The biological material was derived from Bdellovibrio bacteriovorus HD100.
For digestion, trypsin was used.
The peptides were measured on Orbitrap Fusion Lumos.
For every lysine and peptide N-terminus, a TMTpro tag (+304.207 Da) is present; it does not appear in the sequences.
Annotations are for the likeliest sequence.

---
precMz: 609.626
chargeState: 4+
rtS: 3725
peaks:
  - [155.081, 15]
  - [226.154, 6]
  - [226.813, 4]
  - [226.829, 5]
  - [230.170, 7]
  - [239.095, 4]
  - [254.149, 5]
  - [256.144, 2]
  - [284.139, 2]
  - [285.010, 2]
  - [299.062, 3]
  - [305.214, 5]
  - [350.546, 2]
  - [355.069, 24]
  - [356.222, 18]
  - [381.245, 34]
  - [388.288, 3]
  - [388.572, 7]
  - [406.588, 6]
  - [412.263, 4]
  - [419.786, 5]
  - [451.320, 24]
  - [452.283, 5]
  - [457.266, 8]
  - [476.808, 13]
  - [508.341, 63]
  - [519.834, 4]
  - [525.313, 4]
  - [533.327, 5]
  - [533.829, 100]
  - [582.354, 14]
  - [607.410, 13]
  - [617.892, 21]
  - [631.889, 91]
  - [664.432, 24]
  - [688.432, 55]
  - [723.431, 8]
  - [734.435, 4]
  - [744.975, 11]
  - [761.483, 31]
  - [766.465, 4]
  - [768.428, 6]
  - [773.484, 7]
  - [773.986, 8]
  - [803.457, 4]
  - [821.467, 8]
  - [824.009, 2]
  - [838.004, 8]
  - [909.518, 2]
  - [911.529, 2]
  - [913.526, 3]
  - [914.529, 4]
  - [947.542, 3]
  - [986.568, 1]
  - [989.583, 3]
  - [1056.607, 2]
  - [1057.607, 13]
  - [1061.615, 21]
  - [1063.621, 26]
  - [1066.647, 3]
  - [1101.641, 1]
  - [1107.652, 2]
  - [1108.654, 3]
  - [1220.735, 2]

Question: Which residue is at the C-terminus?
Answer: Lysine (K).

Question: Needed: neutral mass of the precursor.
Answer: It is 2434.475 Da, since (m/z − 1.00728) × 4 gives that value.

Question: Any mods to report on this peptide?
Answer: No.

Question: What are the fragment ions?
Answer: y1 +K = 451.320, y2 +G = 508.341, y3 +V = 607.410, y4 +G = 664.432, y5 +P = 761.483, y5²⁺ = 381.245, y7 +GE = 947.542, b2²⁺ +TK = 419.786, b3²⁺ +N = 476.808, b4 +N = 1066.647, b4²⁺ = 533.829, b5²⁺ +P = 582.354, b6²⁺ +V = 631.889, b7²⁺ +L = 688.432, b8²⁺ +I = 744.975, b9²⁺ +G = 773.484, b10²⁺ +E = 838.004, b4-NH3²⁺ = 525.313, internal-PG = 155.081, internal-PGV = 254.149, intact tag = 305.214, b9²⁺ iso1 = 773.986

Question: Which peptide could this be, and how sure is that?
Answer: {"TKNNPVLIGEPGVGK": "99%"}

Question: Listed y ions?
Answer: y1, y2, y3, y4, y5 and y7.

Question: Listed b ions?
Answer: b2, b3, b4, b5, b6, b7, b8, b9 and b10.